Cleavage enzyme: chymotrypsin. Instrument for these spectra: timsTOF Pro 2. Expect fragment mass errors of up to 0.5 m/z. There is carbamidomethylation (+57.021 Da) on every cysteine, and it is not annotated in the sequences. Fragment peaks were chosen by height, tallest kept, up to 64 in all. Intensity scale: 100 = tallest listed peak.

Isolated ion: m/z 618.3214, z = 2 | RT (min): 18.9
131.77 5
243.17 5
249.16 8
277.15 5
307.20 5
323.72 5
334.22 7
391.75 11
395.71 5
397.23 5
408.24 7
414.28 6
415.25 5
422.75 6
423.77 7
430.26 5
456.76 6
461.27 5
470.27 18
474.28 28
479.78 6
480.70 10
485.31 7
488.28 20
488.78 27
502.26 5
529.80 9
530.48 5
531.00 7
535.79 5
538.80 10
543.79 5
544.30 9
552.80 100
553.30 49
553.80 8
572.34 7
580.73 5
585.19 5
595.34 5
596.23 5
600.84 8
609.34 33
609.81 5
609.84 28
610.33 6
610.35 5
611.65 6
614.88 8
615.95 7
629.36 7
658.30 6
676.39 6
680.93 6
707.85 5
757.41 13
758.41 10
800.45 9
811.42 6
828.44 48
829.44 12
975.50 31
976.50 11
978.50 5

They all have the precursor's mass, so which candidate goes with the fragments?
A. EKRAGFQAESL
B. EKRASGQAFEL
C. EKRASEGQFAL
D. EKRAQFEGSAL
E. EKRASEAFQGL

Which one? B, EKRASGQAFEL.

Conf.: 99%
Peaks accounted for:
552.80  b10^2
828.44  b8
609.34  parent-H2O^2
975.50  b9
488.28  b9^2
757.41  b7
829.44  b8 M+1
976.50  b9 M+1
800.45  a8
629.36  b6
485.31  b4
572.34  b5
408.24  y3
811.42  b8-NH3
414.28  b3
461.27  y4-H2O
243.17  y2-H2O
978.50  y9
397.23  b3-NH3